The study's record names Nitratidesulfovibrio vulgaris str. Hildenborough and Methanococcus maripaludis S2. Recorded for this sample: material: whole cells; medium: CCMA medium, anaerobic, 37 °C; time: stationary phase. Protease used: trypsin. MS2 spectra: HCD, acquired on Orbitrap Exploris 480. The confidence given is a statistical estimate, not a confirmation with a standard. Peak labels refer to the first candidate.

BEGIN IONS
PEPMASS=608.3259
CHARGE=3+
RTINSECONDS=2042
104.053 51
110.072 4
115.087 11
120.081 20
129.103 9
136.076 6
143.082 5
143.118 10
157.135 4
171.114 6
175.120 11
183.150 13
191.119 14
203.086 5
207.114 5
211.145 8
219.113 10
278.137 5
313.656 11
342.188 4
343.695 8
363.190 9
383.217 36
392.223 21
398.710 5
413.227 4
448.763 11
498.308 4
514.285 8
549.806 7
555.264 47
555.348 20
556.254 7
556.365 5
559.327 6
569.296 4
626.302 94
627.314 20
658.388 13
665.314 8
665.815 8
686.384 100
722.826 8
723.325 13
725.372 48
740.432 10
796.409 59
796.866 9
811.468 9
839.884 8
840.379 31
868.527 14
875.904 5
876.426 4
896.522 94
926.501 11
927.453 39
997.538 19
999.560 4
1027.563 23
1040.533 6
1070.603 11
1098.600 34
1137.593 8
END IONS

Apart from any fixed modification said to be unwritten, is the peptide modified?
No reportable modification.

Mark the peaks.
y1 (175.120), y3 (383.217), y5 (555.264), y5 2+ (278.137), y6 (626.302), y6 2+ (313.656), y7 (725.372), y7 2+ (363.190), y8 (796.409), y8 2+ (398.710), y9 (927.453), y10 (1040.533), y11 (1137.593), y11 2+ (569.296), b4 (555.348), b5 (686.384), b5 2+ (343.695), b6 2+ (392.223), b7 (896.522), b7 2+ (448.763), b8 (1027.563), b8 2+ (514.285), b9 (1098.600), b9 2+ (549.806), a5 (658.388), a7 (868.527), a9 (1070.603), internal AV-CO (143.118), internal AV (171.114), internal PL-CO (183.150), internal MA (203.086), internal PL (211.145), internal LMP (342.188), internal PLMA (413.227), immonium M (104.053), immonium H (110.072)

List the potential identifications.
RVWLMPLMAVAGDHAR
Confidence: near certain, 99%

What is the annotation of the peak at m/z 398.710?
m/z 398.710 = y8 2+; the last 8 residues (AVAGDHAR), charge 2+.